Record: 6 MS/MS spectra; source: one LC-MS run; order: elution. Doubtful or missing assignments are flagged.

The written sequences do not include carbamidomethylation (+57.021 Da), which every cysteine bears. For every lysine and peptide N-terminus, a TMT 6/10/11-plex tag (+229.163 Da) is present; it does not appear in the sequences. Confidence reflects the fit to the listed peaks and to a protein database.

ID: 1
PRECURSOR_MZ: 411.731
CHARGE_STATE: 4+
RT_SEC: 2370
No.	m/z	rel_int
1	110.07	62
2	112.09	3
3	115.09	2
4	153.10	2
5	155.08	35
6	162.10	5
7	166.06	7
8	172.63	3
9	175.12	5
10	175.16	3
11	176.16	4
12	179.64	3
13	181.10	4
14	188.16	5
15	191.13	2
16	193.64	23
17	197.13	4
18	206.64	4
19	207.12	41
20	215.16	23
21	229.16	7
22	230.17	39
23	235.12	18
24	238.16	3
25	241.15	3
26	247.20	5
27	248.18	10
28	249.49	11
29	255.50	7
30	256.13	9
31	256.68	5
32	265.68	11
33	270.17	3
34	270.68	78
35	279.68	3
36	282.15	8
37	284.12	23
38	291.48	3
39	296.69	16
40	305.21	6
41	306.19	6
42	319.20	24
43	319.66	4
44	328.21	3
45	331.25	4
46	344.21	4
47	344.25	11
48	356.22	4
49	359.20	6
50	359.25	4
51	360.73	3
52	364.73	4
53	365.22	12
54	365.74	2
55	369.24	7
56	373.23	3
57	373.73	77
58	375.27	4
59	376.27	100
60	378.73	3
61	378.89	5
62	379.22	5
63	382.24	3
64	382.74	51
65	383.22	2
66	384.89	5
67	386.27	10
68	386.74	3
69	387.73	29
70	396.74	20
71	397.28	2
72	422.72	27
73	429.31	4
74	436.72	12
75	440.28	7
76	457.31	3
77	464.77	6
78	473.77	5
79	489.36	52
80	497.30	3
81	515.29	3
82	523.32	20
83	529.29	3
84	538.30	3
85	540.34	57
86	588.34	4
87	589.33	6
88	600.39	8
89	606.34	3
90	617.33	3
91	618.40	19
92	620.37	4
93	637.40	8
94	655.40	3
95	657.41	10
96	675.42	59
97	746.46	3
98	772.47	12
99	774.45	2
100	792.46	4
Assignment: RAT[Phospho]PHPGELK
Confidence in the match: 99%
Modifications: phosphorylation on T3; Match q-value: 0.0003; From protein: Leucine-rich repeat-containing protein 1 (LRRC1, Q9BTT6); Observed mass: 1642.895 Da
Ions assigned:
376.27 y1
489.36 y2
618.40 y3
675.42 y4
772.47 y5
386.74 y5^2
386.27 b1
193.64 b1^2
457.31 b2
229.16 b2^2
319.66 b3^2
436.72 b5^2
291.48 b5^3
359.25 y1-NH3
600.39 y3-H2O
657.41 y4-H2O
440.28 b2-NH3
540.34 b3-H3PO4
270.68 b3-H3PO4^2
637.40 b4-H3PO4
319.20 b4-H3PO4^2
774.45 b5-H3PO4
387.73 b5-H3PO4^2
464.77 b7-H3PO4^2
529.29 b8-H3PO4^2
429.31 a2
155.08 int PG
207.12 int PH-CO
235.12 int PH
284.12 int PGE
110.07 H immonium
112.09 R-NH3 immonium
230.17 tag ion

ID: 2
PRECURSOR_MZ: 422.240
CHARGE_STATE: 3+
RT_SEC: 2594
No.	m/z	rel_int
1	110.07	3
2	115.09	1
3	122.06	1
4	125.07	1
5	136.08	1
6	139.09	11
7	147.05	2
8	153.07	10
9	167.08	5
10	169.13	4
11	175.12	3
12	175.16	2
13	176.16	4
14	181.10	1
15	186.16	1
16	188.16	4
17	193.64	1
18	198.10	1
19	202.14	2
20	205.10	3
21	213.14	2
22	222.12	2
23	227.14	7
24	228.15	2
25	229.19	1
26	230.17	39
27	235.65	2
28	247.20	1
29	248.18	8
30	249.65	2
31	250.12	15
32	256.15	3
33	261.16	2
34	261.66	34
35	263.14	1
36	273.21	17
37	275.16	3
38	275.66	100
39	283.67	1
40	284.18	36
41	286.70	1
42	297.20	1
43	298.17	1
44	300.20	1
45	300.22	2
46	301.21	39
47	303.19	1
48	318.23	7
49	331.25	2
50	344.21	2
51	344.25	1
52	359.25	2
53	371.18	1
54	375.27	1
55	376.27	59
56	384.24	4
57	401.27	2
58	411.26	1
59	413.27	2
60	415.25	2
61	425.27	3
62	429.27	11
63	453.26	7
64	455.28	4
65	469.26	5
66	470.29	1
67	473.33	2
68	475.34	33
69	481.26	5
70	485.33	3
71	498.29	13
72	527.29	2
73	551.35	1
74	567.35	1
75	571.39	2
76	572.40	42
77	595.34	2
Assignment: AQS[Phospho]PPVK
Confidence in the match: 99%
Modifications: phosphorylation on S3; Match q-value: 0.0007; From protein: Kinesin-like protein KIFC3 (KIFC3, Q9BVG8); Observed mass: 1263.698 Da
Ions assigned:
376.27 y1
475.34 y2
572.40 y3
286.70 y3^2
301.21 b1
429.27 b2
359.25 y1-NH3
411.26 b2-H2O
498.29 b3-H3PO4
595.34 b4-H3PO4
273.21 a1
401.27 a2
230.17 tag ion

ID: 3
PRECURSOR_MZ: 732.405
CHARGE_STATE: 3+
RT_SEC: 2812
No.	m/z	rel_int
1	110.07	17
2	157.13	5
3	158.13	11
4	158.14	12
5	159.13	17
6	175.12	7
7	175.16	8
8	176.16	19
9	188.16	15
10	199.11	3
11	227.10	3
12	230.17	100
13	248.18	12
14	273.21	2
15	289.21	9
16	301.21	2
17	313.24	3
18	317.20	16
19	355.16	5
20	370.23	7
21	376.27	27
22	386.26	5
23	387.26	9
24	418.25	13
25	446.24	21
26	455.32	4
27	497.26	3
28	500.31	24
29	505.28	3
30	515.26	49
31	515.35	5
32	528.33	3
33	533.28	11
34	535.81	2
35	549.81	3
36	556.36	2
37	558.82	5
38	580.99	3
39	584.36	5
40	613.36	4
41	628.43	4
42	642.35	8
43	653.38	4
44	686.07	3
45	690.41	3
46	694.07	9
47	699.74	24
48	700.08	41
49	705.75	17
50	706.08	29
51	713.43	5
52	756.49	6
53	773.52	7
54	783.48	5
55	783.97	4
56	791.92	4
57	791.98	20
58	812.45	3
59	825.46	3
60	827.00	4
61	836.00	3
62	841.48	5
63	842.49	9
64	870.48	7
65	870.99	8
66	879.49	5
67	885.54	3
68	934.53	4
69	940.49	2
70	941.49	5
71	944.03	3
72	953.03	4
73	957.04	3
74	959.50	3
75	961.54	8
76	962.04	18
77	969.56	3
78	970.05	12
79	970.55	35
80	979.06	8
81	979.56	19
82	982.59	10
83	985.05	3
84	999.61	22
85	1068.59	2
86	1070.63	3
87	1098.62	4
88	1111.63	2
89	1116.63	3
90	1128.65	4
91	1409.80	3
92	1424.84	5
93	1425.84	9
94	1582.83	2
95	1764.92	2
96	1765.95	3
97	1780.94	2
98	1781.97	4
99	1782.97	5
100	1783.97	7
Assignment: SES[Phospho]PKEPEQLRK
Confidence in the match: 99%
Modifications: phosphorylation on S3; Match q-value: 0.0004; Observed mass: 2194.193 Da
Ions assigned:
376.27 y1
773.52 y4
387.26 y4^2
999.61 y6
500.31 y6^2
1128.65 y7
791.98 y9^2
528.33 y9^3
317.20 b1
446.24 b2
515.35 y2-NH3
628.43 y3-NH3
756.49 y4-NH3
885.54 y5-NH3
982.59 y6-NH3
1111.63 y7-NH3
515.26 b3-H3PO4
969.56 b5-H3PO4
1098.62 b6-H3PO4
549.81 b6-H3PO4^2
289.21 a1
418.25 a2
699.74 precursor-H3PO4^3
355.16 int PEQ
584.36 int PKE
230.17 tag ion
700.08 precursor-H3PO4^3 13C

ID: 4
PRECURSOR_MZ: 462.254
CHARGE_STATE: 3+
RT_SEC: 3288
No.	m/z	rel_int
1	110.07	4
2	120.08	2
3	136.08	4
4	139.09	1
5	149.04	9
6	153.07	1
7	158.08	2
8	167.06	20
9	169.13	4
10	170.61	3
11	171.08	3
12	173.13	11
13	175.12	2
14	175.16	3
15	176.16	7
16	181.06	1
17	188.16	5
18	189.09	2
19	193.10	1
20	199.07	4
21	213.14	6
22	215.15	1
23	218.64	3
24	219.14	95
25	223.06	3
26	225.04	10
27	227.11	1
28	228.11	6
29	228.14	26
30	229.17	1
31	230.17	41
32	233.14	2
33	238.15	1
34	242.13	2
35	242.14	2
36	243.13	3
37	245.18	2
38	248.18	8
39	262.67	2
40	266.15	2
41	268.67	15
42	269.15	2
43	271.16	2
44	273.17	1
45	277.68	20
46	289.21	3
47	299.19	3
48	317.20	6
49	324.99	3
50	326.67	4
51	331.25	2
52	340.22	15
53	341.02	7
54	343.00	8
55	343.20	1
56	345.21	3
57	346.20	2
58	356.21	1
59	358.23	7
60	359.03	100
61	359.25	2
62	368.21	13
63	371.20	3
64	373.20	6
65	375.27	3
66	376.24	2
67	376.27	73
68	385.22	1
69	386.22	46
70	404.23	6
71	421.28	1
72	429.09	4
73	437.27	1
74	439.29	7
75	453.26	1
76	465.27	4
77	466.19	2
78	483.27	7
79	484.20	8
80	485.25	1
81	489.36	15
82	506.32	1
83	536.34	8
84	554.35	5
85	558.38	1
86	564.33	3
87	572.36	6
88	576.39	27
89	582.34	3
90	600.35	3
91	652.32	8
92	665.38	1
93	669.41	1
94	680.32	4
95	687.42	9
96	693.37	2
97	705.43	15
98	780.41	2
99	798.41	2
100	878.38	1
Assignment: SS[Phospho]PVESLK
Confidence in the match: 98%
Modifications: phosphorylation on S2; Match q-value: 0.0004; From protein: Eukaryotic translation initiation factor 4E transporter (EIF4ENIF1, Q9NRA8); Observed mass: 1383.740 Da
Ions assigned:
376.27 y1
489.36 y2
245.18 y2^2
576.39 y3
705.43 y4
317.20 b1
484.20 b2
680.32 b4
359.25 y1-NH3
558.38 y3-H2O
687.42 y4-H2O
386.22 b2-H3PO4
466.19 b2-H2O
483.27 b3-H3PO4
582.34 b4-H3PO4
798.41 b6-H3PO4
878.38 b6-H2O
289.21 a1
652.32 a4
230.17 tag ion

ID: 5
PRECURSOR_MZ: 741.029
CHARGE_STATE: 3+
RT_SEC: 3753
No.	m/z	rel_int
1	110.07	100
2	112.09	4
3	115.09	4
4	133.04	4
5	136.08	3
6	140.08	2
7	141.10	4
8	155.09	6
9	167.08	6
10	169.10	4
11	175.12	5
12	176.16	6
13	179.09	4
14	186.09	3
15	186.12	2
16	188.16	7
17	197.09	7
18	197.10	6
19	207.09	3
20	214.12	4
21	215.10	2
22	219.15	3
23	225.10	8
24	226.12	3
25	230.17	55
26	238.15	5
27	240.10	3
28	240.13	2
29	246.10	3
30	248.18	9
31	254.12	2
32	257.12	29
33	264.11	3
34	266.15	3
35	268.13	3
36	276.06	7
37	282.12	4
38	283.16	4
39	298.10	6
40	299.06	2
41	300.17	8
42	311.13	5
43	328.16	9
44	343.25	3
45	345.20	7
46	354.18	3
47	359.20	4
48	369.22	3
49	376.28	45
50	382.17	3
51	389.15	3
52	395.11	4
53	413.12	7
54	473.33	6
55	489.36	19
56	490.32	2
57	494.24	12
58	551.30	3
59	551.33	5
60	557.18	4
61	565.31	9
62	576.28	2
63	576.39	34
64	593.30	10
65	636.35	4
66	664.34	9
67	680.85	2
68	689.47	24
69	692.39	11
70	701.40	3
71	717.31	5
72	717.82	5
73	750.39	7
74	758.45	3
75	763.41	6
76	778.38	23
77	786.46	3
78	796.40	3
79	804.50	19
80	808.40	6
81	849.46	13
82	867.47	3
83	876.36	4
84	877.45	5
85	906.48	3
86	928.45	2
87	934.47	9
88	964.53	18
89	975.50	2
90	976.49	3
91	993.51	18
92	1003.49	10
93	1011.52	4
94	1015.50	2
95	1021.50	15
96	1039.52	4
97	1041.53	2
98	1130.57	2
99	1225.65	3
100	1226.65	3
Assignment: FTSQDAST[Phospho]PASSELNK
Confidence in the match: 25%
Runners-up: FTSQDASTPASS[Phospho]ELNK (10%); FTSQDASTPAS[Phospho]SELNK (5%); FTSQDAS[Phospho]TPASSELNK (5%)
Observed mass: 2220.065 Da
Ions assigned, assuming the first:
376.28 y1
490.32 y2
565.31 b3
808.40 b5
230.17 tag ion

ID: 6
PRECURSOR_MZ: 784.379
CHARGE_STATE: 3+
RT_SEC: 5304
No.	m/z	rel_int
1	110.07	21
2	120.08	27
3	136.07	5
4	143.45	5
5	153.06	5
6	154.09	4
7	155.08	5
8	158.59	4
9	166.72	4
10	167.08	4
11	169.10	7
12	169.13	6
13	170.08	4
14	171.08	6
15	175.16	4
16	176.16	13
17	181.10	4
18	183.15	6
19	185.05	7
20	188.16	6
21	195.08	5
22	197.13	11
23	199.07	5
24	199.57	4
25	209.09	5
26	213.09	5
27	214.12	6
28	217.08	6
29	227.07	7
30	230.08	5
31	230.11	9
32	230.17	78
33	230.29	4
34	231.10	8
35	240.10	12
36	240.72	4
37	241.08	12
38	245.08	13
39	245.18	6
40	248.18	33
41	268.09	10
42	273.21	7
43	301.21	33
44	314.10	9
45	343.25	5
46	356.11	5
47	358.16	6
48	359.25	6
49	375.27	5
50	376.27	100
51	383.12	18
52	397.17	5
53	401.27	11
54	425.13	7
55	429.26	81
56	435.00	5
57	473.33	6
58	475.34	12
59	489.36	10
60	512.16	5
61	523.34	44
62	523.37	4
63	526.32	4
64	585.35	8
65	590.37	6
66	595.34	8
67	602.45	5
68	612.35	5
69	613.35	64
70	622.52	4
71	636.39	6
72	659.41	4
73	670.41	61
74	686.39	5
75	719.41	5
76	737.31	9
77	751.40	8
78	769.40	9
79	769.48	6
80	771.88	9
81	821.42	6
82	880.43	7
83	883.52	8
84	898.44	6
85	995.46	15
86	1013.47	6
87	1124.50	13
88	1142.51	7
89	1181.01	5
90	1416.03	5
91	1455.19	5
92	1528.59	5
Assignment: AQPSSS[Phospho]EDELDNVFFK
Confidence in the match: 50%
Runners-up: AQPSS[Phospho]SEDELDNVFFK (40%)
From protein: Rho GTPase-activating protein 21 (ARHGAP21, Q5T5U3); Observed mass: 2350.115 Da
Ions assigned, assuming the first:
376.27 y1
523.34 y2
670.41 y3
769.48 y4
883.52 y5
301.21 b1
429.26 b2
526.32 b3
613.35 b4
359.25 y1-NH3
595.34 b4-H2O
769.40 b6-H3PO4
898.44 b7-H3PO4
1013.47 b8-H3PO4
1142.51 b9-H3PO4
273.21 a1
401.27 a2
585.35 a4
214.12 int NV
217.08 int ED-CO
227.07 int ED-H2O
230.08 int DN
245.08 int ED
358.16 int DEL
120.08 F immonium
230.17 tag ion

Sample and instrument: The biological source of the sample is Homo sapiens. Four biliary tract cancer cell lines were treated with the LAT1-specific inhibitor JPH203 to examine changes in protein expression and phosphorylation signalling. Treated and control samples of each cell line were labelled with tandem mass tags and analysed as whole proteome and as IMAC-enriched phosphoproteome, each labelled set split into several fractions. Sample details: strain: KKU-100; material: biliary tract cancer cells; extract: IMAC phosphopeptide enrichment. The sample was digested using trypsin. Run on Q Exactive.